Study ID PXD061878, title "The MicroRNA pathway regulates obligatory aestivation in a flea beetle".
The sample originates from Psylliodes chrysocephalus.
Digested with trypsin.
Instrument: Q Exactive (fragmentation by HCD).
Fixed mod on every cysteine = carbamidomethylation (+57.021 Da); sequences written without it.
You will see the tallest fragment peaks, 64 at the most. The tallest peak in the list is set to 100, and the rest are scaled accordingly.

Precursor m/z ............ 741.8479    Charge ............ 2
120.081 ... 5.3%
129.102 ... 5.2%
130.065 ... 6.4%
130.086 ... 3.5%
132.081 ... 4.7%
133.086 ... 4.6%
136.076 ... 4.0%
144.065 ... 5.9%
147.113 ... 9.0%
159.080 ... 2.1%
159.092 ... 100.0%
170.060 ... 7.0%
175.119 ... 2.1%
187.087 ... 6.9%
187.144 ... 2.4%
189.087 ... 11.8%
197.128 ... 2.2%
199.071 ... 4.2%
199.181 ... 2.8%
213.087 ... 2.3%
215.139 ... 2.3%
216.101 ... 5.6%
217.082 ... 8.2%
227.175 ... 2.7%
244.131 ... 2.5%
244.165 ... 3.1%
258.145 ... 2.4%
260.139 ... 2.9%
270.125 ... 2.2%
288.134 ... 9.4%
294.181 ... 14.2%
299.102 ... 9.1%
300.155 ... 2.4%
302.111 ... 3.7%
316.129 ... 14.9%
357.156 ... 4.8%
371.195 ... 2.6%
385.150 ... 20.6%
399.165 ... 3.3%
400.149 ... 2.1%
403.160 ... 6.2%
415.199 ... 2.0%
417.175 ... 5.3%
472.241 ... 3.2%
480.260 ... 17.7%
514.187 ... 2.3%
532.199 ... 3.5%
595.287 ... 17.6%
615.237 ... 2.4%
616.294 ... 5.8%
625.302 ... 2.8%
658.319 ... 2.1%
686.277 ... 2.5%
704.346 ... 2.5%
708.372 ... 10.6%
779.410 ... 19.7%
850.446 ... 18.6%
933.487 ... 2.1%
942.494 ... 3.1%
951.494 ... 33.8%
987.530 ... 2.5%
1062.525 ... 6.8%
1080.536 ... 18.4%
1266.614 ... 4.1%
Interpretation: DTWETAAIDWFK
Confidence in the match: 99%
Formula: C70H95N15O21 | Theoretical neutral mass: 1481.6827 Da | Precursor mass error: -1.0 ppm | Share of listed intensity explained: 79% | Observed mass: 1481.681 Da
Marked peaks: 120.081 = imm F, 129.102 = y1-H2O, 130.086 = y1-NH3, 147.113 = y1, 159.092 = imm W, 189.087 = a2, 199.071 = b2-H2O, 217.082 = b2, 244.131 = int(TAA), 260.139 = int(TW-CO), 270.125 = int(TW-H2O), 288.134 = int(TW), 294.181 = y2, 300.155 = int(AID), 302.111 = int(DW), 316.129 = int(WE), 371.195 = int(AAID), 385.150 = b3-H2O, 399.165 = int(TWE-H2O), 403.160 = b3, 415.199 = int(IDW), 417.175 = int(TWE), 480.260 = y3, 532.199 = b4, 595.287 = y4, 615.237 = b5-H2O, 625.302 = y10-NH3^2, 686.277 = b6-H2O, 708.372 = y5, 779.410 = y6, 850.446 = y7, 933.487 = y8-H2O, 951.494 = y8, 1062.525 = y9-H2O, 1080.536 = y9, 1266.614 = y10